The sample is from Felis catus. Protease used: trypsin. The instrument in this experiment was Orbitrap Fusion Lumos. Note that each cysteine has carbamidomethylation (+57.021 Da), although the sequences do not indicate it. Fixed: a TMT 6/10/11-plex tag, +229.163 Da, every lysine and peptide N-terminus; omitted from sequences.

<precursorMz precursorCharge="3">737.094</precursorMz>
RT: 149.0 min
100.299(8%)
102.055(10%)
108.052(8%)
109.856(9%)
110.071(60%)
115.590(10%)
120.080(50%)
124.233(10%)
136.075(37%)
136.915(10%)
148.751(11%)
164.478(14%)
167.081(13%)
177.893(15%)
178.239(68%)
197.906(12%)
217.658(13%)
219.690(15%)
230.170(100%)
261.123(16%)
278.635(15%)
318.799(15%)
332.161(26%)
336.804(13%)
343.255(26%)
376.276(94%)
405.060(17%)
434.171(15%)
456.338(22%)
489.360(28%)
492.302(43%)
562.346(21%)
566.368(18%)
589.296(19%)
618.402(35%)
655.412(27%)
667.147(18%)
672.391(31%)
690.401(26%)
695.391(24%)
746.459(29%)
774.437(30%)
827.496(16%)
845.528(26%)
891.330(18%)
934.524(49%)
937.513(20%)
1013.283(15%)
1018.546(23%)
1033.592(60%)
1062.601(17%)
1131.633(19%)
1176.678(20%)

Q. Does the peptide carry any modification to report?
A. No, there is none to report.

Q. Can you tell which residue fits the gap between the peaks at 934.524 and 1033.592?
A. gap=99.068; residue=valine (V); residue mass=99.068

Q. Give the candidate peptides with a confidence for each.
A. YVPTPFVPYAVQELK
Estimated confidence: secure

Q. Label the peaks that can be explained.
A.
230.170	cleaved tag
376.276	y1
1033.592	b7
120.080	imm F
934.524	b6
492.302	b2
136.075	imm Y
618.402	y3
672.391	b4-18
746.459	y4
489.360	y2
690.401	b4
845.528	y5
332.161	internal PYA
1176.678	y8
1062.601	y7-17
102.055	imm E

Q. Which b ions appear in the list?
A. b2, b4, b6 and b7.